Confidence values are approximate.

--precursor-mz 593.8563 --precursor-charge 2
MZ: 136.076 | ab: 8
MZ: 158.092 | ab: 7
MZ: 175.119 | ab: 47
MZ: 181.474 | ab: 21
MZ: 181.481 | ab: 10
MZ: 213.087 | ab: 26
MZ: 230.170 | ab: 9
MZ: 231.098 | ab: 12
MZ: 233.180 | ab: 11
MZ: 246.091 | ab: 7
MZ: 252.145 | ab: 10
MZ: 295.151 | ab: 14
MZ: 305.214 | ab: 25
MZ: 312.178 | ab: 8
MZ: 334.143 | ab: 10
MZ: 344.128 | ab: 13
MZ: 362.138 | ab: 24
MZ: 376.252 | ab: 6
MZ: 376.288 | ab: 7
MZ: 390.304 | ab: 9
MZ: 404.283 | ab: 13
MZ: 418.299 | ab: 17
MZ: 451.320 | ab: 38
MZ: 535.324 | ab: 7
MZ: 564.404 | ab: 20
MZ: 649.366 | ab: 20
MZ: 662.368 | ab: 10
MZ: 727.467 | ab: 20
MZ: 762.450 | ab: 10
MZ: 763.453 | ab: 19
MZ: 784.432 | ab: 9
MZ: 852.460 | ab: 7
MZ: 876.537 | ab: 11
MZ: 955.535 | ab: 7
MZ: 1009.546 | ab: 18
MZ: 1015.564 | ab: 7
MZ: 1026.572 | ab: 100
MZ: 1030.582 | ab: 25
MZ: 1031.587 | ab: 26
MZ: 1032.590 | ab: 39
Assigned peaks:
175.12  y1 +R
312.18  y2 +H
404.28  b1 +(tmtpro)-V
535.32  b2 +M
649.37  b3 +N
762.45  b4 +I
158.09  y1-NH3
295.15  y2-NH3
376.29  a1
305.21  cleaved tag
Possible identities:
  (tmtpro)-VMNILHR (near certain)
Chemical formula: C46[13C]7H92N14[15N]2O12S
Calculated monoisotopic mass: 1185.6977 Da
Error: +0.3 ppm
Matched intensity: 22%
Bonds covered: 6 of 6
Order not shown by the fragments: none

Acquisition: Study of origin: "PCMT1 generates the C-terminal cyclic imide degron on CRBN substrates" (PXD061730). Organisms in this study: Homo sapiens and Mus musculus. The sample: run type: fraction series; material: hippocampus; tmt channels: wild type and Crbn knockout mice (4 each); fraction: 10. Digestion enzyme: trypsin. Run on Orbitrap Eclipse, fragmented with HCD.